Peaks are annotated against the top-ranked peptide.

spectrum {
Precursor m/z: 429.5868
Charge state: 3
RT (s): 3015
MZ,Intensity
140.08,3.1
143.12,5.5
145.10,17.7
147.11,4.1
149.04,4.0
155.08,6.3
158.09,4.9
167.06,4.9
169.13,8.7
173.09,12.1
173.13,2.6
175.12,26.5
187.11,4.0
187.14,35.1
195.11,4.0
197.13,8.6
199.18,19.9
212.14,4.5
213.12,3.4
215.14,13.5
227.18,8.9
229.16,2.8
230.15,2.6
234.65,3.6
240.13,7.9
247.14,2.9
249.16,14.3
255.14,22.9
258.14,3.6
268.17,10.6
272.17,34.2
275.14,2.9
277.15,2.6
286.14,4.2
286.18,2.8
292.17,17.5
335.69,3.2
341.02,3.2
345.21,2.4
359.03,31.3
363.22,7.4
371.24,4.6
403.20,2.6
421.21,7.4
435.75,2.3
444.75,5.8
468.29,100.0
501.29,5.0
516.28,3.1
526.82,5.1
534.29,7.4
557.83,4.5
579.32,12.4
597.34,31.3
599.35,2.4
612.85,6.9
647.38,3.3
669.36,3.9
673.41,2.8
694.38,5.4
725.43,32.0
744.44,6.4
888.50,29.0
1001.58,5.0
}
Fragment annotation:
175.12,y1 +R
272.17,y2 +P
371.24,y3 +V
468.29,y4 +P
234.65,y4++
597.34,y5 +E
725.43,y6 +K
363.22,y6++
888.50,y7 +Y
444.75,y7++
1001.58,y8 +L
501.29,y8++
557.83,y9++ +L
173.09,b2 +AT
286.18,b3 +L
158.09,y1-NH3
255.14,y2-NH3
579.32,y5-H2O
435.75,y7-H2O++
599.35,y10-H2O++
155.08,b2-H2O
268.17,b3-H2O
145.10,a2
169.13,int(PV-CO)
187.14,int(TL-CO)
197.13,int(PV)
199.18,int(LL-CO)
215.14,int(TL)
227.18,int(LL)
230.15,int(KE-CO)
240.13,int(KE-H2O)
249.16,int(LY-CO)
258.14,int(KE)
277.15,int(LY)
292.17,int(YK)
403.20,int(YKE-H2O)
421.21,int(YKE)
534.29,int(LYKE)
Candidate: ATLLYKEPVPR
Match confidence: very high, 99%
Modified residues: none
Elemental formula: C60H99N15O16
Monoisotopic mass: 1285.7394 Da
Intensity explained: 81%
Protein: Beta-mannosidase (MANBA, A0A9L0TSA5)
Protein's organism: Equus caballus
Neutral mass: 1285.739 Da
Residues whose order the peaks leave open: A1-T2

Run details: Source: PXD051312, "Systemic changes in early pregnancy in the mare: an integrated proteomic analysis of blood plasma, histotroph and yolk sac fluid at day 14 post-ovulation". Sampled organism(s): Equus caballus. Digestion enzyme: trypsin. The technique used to fragment the peptides was HCD.